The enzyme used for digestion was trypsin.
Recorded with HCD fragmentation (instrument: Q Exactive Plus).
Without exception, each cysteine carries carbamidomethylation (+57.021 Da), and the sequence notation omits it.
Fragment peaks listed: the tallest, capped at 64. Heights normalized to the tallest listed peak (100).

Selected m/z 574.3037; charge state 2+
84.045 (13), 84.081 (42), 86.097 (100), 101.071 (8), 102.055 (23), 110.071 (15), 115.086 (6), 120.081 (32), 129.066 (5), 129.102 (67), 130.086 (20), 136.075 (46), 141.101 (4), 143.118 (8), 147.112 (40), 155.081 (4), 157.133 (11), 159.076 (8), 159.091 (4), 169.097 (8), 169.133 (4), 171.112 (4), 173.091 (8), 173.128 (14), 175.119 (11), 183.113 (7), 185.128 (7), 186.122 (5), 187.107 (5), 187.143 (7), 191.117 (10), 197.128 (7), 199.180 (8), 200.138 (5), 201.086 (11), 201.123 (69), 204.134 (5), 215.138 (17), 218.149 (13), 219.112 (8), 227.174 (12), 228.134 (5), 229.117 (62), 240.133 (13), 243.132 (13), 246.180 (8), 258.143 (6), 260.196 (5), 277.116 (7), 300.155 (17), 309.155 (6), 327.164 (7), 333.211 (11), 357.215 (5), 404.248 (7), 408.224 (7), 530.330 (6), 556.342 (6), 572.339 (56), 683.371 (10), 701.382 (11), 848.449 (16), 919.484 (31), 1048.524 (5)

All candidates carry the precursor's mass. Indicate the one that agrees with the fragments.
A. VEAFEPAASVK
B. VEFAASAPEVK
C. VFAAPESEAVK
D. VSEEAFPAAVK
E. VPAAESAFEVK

Candidate A: VEAFEPAASVK. Matching the b and y ions to the spectrum gives 11 for A, 6 for B, 3 for C, 4 for D and 4 for E.

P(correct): 99%
Labelled peaks:
147.112 → y(1) +K
246.180 → y(2) +V
333.211 → y(3) +S
404.248 → y(4) +A
572.339 → y(6) +PA
701.382 → y(7) +E
848.449 → y(8) +F
919.484 → y(9) +A
1048.524 → y(10) +E
229.117 → b(2) +VE
300.155 → b(3) +A
129.102 → y(1)-H2O
130.086 → y(1)-NH3
683.371 → y(7)-H2O
201.123 → a(2)
240.133 → int(PAA)
258.143 → int(ASV)
327.164 → int(PAAS)
84.045 → E-H2O immonium
84.081 → K-NH3 immonium
102.055 → E immonium
120.081 → F immonium